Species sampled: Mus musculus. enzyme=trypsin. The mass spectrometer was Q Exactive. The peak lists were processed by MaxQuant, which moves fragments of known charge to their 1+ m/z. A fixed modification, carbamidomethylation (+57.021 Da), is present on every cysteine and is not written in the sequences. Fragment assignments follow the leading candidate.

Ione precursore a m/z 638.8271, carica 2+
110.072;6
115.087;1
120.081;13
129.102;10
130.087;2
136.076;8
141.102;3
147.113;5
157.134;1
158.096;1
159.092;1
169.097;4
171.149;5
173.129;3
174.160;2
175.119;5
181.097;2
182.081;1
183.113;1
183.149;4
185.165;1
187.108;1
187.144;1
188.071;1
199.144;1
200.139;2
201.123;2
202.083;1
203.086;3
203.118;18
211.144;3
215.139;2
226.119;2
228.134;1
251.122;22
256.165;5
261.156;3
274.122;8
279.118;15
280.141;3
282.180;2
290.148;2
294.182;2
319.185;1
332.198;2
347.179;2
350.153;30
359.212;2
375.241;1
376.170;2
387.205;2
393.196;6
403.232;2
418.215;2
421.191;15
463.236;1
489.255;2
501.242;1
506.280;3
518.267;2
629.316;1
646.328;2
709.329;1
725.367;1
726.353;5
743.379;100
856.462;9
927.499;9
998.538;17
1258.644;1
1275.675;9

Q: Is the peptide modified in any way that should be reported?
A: No modification to report.

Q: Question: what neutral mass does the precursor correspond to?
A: Evaluating 2 × (m/z − 1.00728) gives 1275.640 Da.

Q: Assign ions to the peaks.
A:
  743.38 y6+
  350.15 b3+
  251.12 a2+
  998.54 y9+
  279.12 b2+
  421.19 b4+
  120.08 imm F
  927.50 y8+
  856.46 y7+
  274.12 int. MAA
  393.20 a4+
  726.35 y6-NH3+
  175.12 y1+
  256.17 int. AAI
  183.15 int. IP-CO
  211.14 int. IP
  203.09 int. MA
  518.27 y4+
  226.12 int. PQ
  387.21 int. MAAI
  282.18 int. AIP
  646.33 y5+
  725.37 y6-H2O+
  501.24 y4-NH3+

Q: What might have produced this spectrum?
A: {"FMAAIPQTQNR": "99%"}